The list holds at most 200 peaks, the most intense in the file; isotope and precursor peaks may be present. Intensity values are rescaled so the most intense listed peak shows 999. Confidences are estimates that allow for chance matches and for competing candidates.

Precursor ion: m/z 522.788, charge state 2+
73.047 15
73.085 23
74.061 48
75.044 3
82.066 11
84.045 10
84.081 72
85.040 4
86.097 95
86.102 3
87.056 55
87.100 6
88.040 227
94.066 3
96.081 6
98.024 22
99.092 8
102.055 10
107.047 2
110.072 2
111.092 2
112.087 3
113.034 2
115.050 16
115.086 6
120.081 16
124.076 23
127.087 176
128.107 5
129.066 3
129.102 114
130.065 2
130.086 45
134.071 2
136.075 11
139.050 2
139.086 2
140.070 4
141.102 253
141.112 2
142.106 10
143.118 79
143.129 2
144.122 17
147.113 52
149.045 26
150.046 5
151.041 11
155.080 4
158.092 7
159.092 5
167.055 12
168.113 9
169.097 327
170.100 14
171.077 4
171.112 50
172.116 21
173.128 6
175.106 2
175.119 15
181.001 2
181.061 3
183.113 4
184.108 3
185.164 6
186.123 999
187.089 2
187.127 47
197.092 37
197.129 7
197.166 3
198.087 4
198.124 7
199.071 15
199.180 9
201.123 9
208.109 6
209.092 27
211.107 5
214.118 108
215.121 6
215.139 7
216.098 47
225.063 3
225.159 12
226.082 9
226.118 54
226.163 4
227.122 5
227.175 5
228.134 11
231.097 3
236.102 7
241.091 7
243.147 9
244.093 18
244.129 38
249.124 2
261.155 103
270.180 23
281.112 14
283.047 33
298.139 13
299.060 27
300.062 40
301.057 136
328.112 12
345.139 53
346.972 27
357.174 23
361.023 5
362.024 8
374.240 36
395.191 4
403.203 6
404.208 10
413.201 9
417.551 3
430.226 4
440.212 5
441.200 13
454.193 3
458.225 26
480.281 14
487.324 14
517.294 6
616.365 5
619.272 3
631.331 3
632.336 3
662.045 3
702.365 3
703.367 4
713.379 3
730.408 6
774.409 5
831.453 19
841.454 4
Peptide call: NVTNELINK
Assignment confidence: 99%
Modified residues: none | Bonds covered: 7 of 8 | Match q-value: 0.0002 | Organism: Priestia megaterium | Measured neutral mass: 1043.561 Da | Residues whose order the peaks leave open: N1-V2
Peak labels: immonium T at 74.06; immonium E-18 at 84.05; immonium K-17 at 84.08; immonium L/I at 86.10; a1 at 87.06; immonium L/I isotope at 87.10; immonium E at 102.06; y1-18 at 129.10; y1-17 at 130.09; y1 at 147.11; VT-28 internal at 173.13; VT-18 internal at 183.11; a2 at 186.12; a2 isotope at 187.13; b2-17 at 197.09; TN-18 internal at 198.09; LI-28 internal at 199.18; VT internal at 201.12; b2 at 214.12; b2 isotope at 215.12; TN internal at 216.10; NE-18 internal at 226.08; LI internal at 227.18; IN internal at 228.13; y2-18 at 243.15; NE internal at 244.09; y2-17 at 244.13; y2 at 261.16; b3-17 at 298.14; TNE internal at 345.14; NEL internal at 357.17; y3 at 374.24; TNEL internal at 458.23; y4 at 487.32; y5 at 616.37; y6-17 at 713.38; y6 at 730.41; y7 at 831.45

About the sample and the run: Sample organism: Priestia megaterium NBRC 15308 = ATCC 14581. The peptides result from digestion with trypsin. Data were collected on Q Exactive.